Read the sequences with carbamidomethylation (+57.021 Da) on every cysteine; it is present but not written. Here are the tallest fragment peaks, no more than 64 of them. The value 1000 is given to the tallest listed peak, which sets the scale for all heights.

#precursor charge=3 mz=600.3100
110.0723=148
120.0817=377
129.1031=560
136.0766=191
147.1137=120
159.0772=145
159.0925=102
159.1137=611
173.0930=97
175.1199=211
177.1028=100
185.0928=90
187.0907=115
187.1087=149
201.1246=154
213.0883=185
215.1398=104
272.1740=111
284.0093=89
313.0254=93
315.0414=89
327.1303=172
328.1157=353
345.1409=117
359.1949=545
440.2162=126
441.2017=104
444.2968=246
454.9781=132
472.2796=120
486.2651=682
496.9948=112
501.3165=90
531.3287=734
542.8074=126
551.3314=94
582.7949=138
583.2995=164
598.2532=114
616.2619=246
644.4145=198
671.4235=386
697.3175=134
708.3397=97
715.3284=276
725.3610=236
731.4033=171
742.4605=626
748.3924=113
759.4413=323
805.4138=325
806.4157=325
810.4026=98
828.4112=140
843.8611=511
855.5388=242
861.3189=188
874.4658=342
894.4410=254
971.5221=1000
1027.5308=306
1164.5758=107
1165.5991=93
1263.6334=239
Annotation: 175.1199 (y1) | 444.2968 (y4) | 531.3287 (y5) | 644.4145 (y6) | 759.4413 (y7) | 874.4658 (y8) | 971.5221 (y9) | 486.2651 (y9++) | 542.8074 (y10++) | 173.0930 (b2) | 616.2619 (b6) | 715.3284 (b7) | 828.4112 (b8) | 805.4138 (y15-NH3++) | 598.2532 (b6-H2O) | 697.3175 (b7-H2O) | 810.4026 (b8-H2O) | 328.1157 (int PDD) | 441.2017 (int LPDD)
Suggested sequence: TAEEQGVLPDDLSGVIR
Conf.: 90%
PTMs: none; Precursor mass error: -1.5 ppm; Source protein: Guanine nucleotide-binding protein G(i) subunit alpha-2 (GNAI2, P04899); Taxon: Homo sapiens; Precursor neutral mass: 1797.908 Da; Stretches of unproven order: T1-A2, E3-G6, G14-I16

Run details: The sample comes from Homo sapiens. Tandem mass spectra were obtained by HCD.